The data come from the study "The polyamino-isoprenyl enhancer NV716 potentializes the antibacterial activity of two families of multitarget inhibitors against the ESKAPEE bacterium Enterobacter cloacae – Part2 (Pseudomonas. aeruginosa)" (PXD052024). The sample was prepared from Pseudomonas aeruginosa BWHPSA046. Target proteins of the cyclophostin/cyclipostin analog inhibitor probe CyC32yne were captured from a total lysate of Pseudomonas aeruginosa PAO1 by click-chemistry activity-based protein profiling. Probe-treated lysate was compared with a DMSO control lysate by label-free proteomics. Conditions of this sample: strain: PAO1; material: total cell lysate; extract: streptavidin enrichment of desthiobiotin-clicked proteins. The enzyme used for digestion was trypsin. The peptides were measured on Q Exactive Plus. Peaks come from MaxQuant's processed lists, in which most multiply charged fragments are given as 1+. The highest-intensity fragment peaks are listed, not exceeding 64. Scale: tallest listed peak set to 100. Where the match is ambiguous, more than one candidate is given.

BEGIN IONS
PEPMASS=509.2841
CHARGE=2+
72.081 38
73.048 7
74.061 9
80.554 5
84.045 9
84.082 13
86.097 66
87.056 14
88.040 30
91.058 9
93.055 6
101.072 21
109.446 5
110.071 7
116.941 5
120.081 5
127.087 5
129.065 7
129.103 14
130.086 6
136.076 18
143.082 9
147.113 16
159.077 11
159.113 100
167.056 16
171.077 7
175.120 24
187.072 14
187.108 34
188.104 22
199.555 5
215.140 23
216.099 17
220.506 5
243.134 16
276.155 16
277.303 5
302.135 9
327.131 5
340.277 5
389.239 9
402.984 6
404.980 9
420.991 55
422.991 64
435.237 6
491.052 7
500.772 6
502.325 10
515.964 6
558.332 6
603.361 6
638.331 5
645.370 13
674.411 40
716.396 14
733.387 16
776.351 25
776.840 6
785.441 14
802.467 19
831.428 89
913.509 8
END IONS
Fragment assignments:
y1	147.113
y2	276.155
y3	389.239
y4	502.325
y6	674.411
y7	802.467
b2	216.099
y1-H2O	129.103
y1-NH3	130.086
y7-NH3	785.441
b3-NH3	327.131
a1	87.056
a2	188.104
prec-NH3 2+	500.772
immonium T	74.061
immonium E-H2O	84.045
immonium K-NH3	84.082
immonium L/I	86.097
immonium Q	101.072
Putative peptide: NTQATLLEK (0.80); alternatively TNQLATLEK (0.15)
The evidence is split between these peptides.